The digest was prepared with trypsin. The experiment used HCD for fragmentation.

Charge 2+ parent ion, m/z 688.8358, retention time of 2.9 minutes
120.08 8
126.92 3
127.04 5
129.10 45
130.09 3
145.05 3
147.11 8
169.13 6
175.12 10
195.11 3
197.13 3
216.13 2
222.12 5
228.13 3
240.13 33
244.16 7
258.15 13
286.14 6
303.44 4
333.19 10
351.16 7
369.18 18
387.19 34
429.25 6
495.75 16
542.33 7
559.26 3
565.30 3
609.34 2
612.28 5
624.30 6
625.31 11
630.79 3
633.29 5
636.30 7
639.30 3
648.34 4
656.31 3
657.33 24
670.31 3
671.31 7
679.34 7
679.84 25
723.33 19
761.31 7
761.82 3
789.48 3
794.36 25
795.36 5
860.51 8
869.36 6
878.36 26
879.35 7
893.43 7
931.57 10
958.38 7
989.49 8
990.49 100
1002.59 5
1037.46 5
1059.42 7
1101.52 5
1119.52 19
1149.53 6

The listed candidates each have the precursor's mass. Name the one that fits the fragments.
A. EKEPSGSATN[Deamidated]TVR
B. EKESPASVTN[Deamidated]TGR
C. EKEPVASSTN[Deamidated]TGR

C; EKEPVASSTN[Deamidated]TGR. Tally of matched b and y ions: 7 for A, 8 for B and 11 for C.

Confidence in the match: fairly high, 95%
Peak annotations:
ion	m/z
y1	175.12
y3	333.19
y6	636.30
y7	723.33
y8	794.36
y9	893.43
y10	990.49
y10^2	495.75
y11	1119.52
b2	258.15
b3	387.19
y11-18	1101.52
b2-18	240.13
b3-18	369.18
b5-18	565.30
p-18^2	679.84
internal-PV-28	169.13
internal-PV	197.13